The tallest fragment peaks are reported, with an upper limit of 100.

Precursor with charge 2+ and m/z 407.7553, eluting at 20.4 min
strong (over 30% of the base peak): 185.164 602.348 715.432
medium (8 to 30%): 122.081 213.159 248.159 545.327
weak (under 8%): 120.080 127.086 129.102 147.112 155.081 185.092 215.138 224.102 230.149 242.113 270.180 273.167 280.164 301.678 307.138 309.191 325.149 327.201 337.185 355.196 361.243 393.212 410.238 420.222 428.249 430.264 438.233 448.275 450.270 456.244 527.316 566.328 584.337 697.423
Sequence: VLGPSLTK - 0.99
Chemical formula: C37H67N9O11
Cleavages seen: 7 of 7
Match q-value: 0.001
Species: Spironucleus salmonicida
Fragment ions: 147.112 -> y(1); 248.159 -> y(2); 361.243 -> y(3); 448.275 -> y(4); 545.327 -> y(5); 273.167 -> y(5)++; 602.348 -> y(6); 301.678 -> y(6)++; 715.432 -> y(7); 213.159 -> b(2); 270.180 -> b(3); 129.102 -> y(1)-H2O; 230.149 -> y(2)-H2O; 430.264 -> y(4)-H2O; 527.316 -> y(5)-H2O; 584.337 -> y(6)-H2O; 697.423 -> y(7)-H2O; 185.164 -> a(2); 127.086 -> int(GP-CO); 155.081 -> int(GP); 185.092 -> int(PS); 215.138 -> int(LT); 224.102 -> int(GPS-H2O); 242.113 -> int(GPS); 355.196 -> int(LGPS)

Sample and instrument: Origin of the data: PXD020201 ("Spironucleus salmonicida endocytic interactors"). Organism(s): Spironucleus salmonicida. The digestion used trypsin. Measurements were performed with Orbitrap Fusion Lumos as the instrument.